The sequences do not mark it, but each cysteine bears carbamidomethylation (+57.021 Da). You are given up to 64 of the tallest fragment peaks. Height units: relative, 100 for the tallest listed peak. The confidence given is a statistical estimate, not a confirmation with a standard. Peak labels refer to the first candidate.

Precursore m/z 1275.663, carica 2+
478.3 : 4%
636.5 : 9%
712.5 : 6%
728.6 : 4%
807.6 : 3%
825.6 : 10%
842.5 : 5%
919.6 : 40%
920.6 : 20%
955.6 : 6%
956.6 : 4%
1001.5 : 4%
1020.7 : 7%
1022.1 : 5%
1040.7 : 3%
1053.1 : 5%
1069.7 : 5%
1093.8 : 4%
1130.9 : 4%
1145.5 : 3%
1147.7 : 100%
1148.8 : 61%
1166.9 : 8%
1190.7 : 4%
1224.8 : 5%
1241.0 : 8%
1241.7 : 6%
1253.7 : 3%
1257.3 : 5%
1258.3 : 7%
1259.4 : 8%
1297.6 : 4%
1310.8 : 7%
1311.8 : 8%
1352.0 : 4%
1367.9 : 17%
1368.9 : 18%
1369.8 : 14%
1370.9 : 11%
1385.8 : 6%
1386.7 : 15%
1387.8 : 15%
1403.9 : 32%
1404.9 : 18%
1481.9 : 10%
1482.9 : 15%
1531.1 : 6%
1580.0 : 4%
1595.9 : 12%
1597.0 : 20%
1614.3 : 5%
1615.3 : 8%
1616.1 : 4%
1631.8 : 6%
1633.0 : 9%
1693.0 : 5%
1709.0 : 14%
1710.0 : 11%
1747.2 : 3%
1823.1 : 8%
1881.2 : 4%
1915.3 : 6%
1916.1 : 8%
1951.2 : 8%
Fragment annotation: y6 = 636.5; y9 +PSV = 919.6; y11 +PM = 1147.7; y12 +Y = 1310.8; y13 +G = 1367.9; y14 +N = 1481.9; y15 +N = 1595.9; y16 +L = 1709.0; b7 = 842.5; b8 +L = 955.6; b9 +N = 1069.7; b12 +NGY = 1403.9; b6-NH3 = 712.5; b7-NH3 = 825.6; b10-NH3 = 1166.9; b12-H2O = 1385.8; b12-NH3 = 1386.7; b13-H2O = 1482.9; y9+i = 920.6; b8+i = 956.6; y11+i = 1148.8; y13+i = 1368.9; b12-NH3+i = 1387.8; b12+i = 1404.9; y16+i = 1710.0
Best candidate: MLNEIQILNNGYPMPSVGLGVYK
Estimated probability: 90%
Mods: none
Calculated mass: 2549.3022 Da
Bonds covered: 8 of 22
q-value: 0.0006
Source protein: Aldo/keto reductase family protein (NWMN_0672, A0A0H3K7I4)
Protein positions: 1-23
Precursor neutral mass: 2549.311 Da

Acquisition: Taxonomy: Staphylococcus aureus subsp. aureus str. Newman. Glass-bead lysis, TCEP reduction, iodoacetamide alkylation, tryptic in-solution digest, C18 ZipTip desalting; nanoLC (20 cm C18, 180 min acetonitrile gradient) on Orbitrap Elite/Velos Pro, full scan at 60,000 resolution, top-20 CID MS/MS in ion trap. The peptides result from digestion with trypsin. Fragmentation mode: CID. Low-resolution MS/MS; allow 0.5 m/z on fragment masses.